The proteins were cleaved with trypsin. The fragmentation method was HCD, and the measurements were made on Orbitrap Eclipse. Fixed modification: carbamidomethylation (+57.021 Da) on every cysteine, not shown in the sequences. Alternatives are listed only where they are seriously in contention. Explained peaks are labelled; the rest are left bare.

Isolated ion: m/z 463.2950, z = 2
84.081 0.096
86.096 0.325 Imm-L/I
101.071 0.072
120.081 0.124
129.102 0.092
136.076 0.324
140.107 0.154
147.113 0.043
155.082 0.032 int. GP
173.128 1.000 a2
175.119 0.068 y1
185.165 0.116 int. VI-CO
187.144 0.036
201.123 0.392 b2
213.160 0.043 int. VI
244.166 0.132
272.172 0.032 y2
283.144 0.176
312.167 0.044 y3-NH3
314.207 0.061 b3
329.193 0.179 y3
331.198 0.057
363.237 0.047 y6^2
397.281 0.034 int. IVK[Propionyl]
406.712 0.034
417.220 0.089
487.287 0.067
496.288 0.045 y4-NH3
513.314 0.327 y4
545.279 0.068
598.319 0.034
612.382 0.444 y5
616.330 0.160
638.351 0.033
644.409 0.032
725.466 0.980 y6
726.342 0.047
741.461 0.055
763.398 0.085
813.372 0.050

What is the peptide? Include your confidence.
1. TVIVK[Propionyl]GPR	strong, 90%

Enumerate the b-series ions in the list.
b2 and b3.

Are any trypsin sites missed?
Count: 0.